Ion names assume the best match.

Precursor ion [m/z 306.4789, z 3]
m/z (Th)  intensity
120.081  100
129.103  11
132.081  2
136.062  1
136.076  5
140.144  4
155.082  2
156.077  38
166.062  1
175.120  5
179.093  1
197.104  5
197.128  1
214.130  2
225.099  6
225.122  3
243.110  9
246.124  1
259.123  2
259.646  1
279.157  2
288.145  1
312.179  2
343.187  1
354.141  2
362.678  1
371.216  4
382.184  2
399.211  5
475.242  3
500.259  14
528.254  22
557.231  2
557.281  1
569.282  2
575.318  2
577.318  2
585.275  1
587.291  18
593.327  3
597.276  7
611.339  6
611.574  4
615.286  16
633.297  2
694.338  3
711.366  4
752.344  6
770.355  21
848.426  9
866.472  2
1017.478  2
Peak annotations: imm F at 120.081 | y(1) at 156.077 | internal GR at 214.130 | y(2)-H2O at 225.099 | y(2) at 243.110 | b(3)-H2O at 343.187 | y(3)-H2O at 354.141 | b(5) at 475.242 | y(6) at 557.231 | y(8)-H2O at 752.344 | y(8) at 770.355
Possible peptides:
#1 FGRGGAESH (confident)
Modified residues: none
Elemental formula: C38H56N14O13
Monoisotopic mass: 916.4151 Da
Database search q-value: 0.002
Species: Homo sapiens
Order not shown by the fragments: G2-R3, A6-E7

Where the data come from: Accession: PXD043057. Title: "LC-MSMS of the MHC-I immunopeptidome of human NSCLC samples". Sample species: Homo sapiens. Conditions of this sample: material: lung tumor tissue; clinical group: non-small cell lung carcinoma; extract: MHC class I immunoprecipitation (W6/32), eluted peptides. Digestion enzyme: none used. Which instrument? orbitrap.